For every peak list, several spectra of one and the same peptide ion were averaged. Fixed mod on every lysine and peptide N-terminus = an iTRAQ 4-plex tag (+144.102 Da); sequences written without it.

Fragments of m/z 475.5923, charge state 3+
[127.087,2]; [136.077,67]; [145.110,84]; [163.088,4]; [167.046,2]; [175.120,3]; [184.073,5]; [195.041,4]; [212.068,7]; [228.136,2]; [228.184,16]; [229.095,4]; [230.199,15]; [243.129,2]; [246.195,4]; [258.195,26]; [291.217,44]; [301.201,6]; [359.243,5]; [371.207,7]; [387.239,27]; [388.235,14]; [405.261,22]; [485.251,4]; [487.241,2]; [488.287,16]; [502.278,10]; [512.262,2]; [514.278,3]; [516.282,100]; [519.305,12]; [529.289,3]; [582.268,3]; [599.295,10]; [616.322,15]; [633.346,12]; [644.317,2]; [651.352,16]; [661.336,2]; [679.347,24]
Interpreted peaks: 291.217 = y1 +K, 405.261 = y2 +N, 519.305 = y3 +N, 633.346 = y4 +N, 258.195 = b1 +I, 387.239 = b2 +E, 516.282 = b3 +E, 679.347 = b4 +Y, 388.235 = y2-NH3, 502.278 = y3-NH3, 616.322 = y4-NH3, 661.336 = b4-H2O, 230.199 = a1, 359.243 = a2, 488.287 = a3, 651.352 = a4, 228.136 = internal IN, 229.095 = internal NN, 136.077 = immonium Y, 145.110 = intact tag
Potential peptides: {"IEEYINNNK": "very high"}
Modified residues: only the fixed ones | Formula: C57[13C]6H101N15[15N]2O20 | Theoretical neutral mass: 1423.7551 Da | Share of listed intensity explained: 85% | Protein: Repetitive organellar protein (ROPE, O96133) | Protein positions: 945-953

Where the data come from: The sample is from Plasmodium falciparum. Fragmentation = HCD.